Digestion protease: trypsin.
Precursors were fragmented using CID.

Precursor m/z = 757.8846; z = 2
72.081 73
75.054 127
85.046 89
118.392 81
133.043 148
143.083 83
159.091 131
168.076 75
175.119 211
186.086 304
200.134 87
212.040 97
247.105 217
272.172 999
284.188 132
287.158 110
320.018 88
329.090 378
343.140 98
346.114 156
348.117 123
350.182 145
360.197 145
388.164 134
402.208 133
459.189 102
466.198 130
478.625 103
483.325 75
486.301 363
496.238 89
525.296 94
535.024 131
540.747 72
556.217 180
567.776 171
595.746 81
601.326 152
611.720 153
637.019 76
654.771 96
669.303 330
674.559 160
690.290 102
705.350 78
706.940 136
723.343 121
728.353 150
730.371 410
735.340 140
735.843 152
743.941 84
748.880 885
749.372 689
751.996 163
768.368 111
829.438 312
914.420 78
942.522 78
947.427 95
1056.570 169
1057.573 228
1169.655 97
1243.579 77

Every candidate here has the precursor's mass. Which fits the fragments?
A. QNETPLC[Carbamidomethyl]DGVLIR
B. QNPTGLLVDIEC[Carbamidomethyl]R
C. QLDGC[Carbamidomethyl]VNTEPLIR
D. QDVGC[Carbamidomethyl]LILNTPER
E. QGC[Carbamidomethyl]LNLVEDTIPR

Pick E, QGC[Carbamidomethyl]LNLVEDTIPR.

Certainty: 99%
Annotated peaks: 175.12 y1, 272.17 y2, 486.30 y4, 601.33 y5, 730.37 y6, 829.44 y7, 942.52 y8, 1056.57 y9, 1169.66 y10, 186.09 b2, 346.11 b3, 1243.58 b11, 168.08 b2-H2O, 329.09 b3-NH3, 556.22 b5-NH3, 669.30 b6-NH3, 768.37 b7-NH3, 748.88 p-H2O(2+), 749.37 p-NH3(2+), 388.16 internal-C[Carbamidomethyl]LN, 72.08 imm V, 133.04 imm C(cam)